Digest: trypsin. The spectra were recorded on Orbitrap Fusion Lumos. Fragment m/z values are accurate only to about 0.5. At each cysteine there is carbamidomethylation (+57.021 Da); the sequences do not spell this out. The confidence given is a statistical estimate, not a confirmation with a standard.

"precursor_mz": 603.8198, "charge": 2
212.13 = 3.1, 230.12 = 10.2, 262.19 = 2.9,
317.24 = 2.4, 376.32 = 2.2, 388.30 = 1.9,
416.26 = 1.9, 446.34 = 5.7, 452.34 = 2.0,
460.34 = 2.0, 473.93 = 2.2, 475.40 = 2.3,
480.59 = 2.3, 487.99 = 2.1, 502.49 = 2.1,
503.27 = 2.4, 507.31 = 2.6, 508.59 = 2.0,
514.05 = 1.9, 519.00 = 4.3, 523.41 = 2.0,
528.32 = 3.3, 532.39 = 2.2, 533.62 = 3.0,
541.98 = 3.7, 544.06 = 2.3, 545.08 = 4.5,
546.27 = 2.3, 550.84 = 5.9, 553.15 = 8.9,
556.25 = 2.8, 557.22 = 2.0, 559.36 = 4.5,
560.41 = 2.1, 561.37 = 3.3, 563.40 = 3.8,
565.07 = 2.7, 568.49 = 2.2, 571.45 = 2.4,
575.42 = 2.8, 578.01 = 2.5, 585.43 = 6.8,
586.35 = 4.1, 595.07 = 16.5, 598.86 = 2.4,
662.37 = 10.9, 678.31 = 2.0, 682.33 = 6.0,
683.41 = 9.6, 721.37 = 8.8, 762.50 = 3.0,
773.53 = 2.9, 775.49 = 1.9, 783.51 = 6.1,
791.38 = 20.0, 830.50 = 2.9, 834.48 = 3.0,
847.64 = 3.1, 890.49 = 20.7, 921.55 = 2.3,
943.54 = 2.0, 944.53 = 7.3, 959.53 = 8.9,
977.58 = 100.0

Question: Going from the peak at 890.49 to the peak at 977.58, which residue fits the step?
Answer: With a residue mass of 87.03, serine (S) matches the gap of 87.09.

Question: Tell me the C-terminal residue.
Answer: Residue: arginine (R).

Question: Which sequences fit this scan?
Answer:
#1 TKSVETDASLR (99%)

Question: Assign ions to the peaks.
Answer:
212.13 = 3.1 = b2-H2O, 230.12 = 10.2 = b2, 262.19 = 2.9 = ?,
317.24 = 2.4 = b3, 376.32 = 2.2 = ?, 388.30 = 1.9 = a4,
416.26 = 1.9 = b4, 446.34 = 5.7 = y4, 452.34 = 2.0 = ?,
460.34 = 2.0 = ?, 473.93 = 2.2 = ?, 475.40 = 2.3 = ?,
480.59 = 2.3 = ?, 487.99 = 2.1 = ?, 502.49 = 2.1 = ?,
503.27 = 2.4 = ?, 507.31 = 2.6 = ?, 508.59 = 2.0 = ?,
514.05 = 1.9 = ?, 519.00 = 4.3 = ?, 523.41 = 2.0 = ?,
528.32 = 3.3 = b5-NH3, 532.39 = 2.2 = ?, 533.62 = 3.0 = ?,
541.98 = 3.7 = ?, 544.06 = 2.3 = ?, 545.08 = 4.5 = ?,
546.27 = 2.3 = ?, 550.84 = 5.9 = ?, 553.15 = 8.9 = y10++,
556.25 = 2.8 = ?, 557.22 = 2.0 = ?, 559.36 = 4.5 = ?,
560.41 = 2.1 = ?, 561.37 = 3.3 = y5, 563.40 = 3.8 = ?,
565.07 = 2.7 = ?, 568.49 = 2.2 = ?, 571.45 = 2.4 = ?,
575.42 = 2.8 = ?, 578.01 = 2.5 = ?, 585.43 = 6.8 = ?,
586.35 = 4.1 = ?, 595.07 = 16.5 = parent-H2O++, 598.86 = 2.4 = ?,
662.37 = 10.9 = y6, 678.31 = 2.0 = ?, 682.33 = 6.0 = ?,
683.41 = 9.6 = ?, 721.37 = 8.8 = ?, 762.50 = 3.0 = ?,
773.53 = 2.9 = ?, 775.49 = 1.9 = ?, 783.51 = 6.1 = ?,
791.38 = 20.0 = y7, 830.50 = 2.9 = ?, 834.48 = 3.0 = ?,
847.64 = 3.1 = ?, 890.49 = 20.7 = y8, 921.55 = 2.3 = ?,
943.54 = 2.0 = ?, 944.53 = 7.3 = ?, 959.53 = 8.9 = y9-H2O,
977.58 = 100.0 = y9

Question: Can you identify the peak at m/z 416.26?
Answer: The identity of the m/z 416.26 peak is b4: the first 4 residues (TKSV), charge 1+.

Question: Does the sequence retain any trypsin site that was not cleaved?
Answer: 1 missed, following K2.